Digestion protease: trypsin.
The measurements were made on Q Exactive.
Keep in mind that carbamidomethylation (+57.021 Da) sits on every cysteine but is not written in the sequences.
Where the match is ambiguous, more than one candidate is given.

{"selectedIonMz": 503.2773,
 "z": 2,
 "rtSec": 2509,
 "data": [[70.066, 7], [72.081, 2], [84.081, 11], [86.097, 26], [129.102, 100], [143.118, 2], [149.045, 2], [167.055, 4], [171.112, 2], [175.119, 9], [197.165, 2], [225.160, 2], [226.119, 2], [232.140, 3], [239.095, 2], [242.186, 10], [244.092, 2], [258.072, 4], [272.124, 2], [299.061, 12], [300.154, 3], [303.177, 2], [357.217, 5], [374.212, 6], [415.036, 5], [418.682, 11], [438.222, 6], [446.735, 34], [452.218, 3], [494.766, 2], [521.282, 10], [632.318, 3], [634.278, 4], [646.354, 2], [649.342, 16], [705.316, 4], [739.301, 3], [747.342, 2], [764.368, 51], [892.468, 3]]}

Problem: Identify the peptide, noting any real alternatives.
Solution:
  LKDQFAQR: confident, 99%

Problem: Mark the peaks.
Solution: [(84.081, "K-NH3 immonium"), (86.097, "L/I immonium"), (175.119, "y1"), (225.160, "b2-NH3"), (242.186, "b2"), (244.092, "int DQ"), (303.177, "y2"), (357.217, "b3"), (374.212, "y3"), (438.222, "y7-NH3 2+"), (446.735, "y7 2+"), (494.766, "p-NH3 2+"), (521.282, "y4"), (632.318, "y5-NH3"), (649.342, "y5"), (747.342, "y6-NH3"), (764.368, "y6"), (892.468, "y7")]

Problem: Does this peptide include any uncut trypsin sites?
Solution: Yes, 1; the enzyme did not cut after K2.